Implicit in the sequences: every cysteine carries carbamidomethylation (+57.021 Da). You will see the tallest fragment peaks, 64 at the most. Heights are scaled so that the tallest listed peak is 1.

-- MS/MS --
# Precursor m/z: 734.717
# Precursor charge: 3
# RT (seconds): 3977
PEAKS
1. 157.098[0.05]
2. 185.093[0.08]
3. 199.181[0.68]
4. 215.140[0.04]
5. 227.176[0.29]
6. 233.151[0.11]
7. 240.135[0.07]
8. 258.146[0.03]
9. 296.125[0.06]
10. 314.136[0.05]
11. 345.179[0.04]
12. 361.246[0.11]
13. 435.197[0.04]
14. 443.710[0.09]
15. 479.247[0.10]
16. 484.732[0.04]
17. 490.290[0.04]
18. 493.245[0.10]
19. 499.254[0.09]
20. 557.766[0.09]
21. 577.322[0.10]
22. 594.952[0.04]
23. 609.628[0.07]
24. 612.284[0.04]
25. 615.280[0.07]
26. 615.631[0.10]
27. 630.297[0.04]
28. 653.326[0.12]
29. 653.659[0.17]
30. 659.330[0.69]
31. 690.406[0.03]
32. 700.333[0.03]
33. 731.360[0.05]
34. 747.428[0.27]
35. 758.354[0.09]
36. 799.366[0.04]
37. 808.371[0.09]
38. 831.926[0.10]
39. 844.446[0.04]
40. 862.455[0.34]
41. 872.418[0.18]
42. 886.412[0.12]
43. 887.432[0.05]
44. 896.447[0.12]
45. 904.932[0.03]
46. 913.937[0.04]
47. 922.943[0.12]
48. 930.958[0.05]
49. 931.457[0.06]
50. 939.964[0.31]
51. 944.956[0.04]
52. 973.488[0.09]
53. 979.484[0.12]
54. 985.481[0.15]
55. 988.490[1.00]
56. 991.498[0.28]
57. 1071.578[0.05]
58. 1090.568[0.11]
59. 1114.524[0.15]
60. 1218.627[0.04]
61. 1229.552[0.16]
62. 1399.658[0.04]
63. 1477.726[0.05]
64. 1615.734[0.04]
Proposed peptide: ILPSEGKMQQVEN[Deamidated]GLSEKTL, secure
PTMs: deamidation on N13; Elemental formula: C94H160N24O34S; Explained intensity: 69%; Bonds covered: 15 of 19; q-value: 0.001; Measured neutral mass: 2201.129 Da
Peak identities: 157.098 (internal PS-CO) | 185.093 (internal PS) | 199.181 (a2) | 215.140 (y2-H2O) | 227.176 (b2) | 233.151 (y2) | 240.135 (internal EK-H2O) | 258.146 (internal EK) | 296.125 (internal PSE-H2O) | 314.136 (internal PSE) | 345.179 (internal SEK) | 361.246 (y3) | 490.290 (y4) | 499.254 (internal PSEGK) | 577.322 (y5) | 630.297 (internal PSEGKM) | 659.330 (y18+++) | 690.406 (y6) | 747.428 (y7) | 831.926 (y15++) | 844.446 (y8-H2O) | 862.455 (y8) | 896.447 (y16++) | 930.958 (y17-H2O++) | 931.457 (y17-NH3++) | 939.964 (y17++) | 973.488 (y9-H2O) | 979.484 (y18-H2O++) | 988.490 (y18++) | 991.498 (y9) | 1090.568 (y10) | 1218.627 (y11) | 1477.726 (y13)

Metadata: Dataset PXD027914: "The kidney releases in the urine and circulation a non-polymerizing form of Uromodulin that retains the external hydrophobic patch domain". The sample under study is from Homo sapiens. The sample: method: Orbitrap Fusion Lumos, chymotrypsin digest, EThcD. Digestion of the proteins employed chymotrypsin. Fragmented by HCD.